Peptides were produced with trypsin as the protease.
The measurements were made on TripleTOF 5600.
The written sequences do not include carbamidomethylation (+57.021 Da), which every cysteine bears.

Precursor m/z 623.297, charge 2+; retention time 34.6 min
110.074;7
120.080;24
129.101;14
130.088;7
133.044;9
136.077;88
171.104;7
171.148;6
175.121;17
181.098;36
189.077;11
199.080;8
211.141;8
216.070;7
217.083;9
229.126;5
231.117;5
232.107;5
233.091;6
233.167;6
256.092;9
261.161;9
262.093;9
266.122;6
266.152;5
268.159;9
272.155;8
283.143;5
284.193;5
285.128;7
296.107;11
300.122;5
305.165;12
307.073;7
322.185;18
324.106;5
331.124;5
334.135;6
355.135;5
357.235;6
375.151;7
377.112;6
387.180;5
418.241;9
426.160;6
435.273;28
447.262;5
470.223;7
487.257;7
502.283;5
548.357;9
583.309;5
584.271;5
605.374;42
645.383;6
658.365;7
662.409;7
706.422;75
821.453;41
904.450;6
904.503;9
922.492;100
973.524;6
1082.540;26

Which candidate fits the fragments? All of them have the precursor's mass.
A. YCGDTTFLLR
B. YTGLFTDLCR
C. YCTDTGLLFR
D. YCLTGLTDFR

Answer: C, YCTDTGLLFR.

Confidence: 99%
Fragment assignments:
y1	175.121
y2	322.185
y3	435.273
y4	548.357
y5	605.374
y6	706.422
y7	821.453
y8	922.492
y9	1082.540
b2	324.106
y2-17	305.165
y3-17	418.241
y8-18	904.503
a2	296.107
TD internal	217.083
LF-28 internal	233.167
LF internal	261.161
TDTG internal	375.151
CTD internal	377.112
imm. F	120.080
imm. C(cam)	133.044
imm. Y	136.077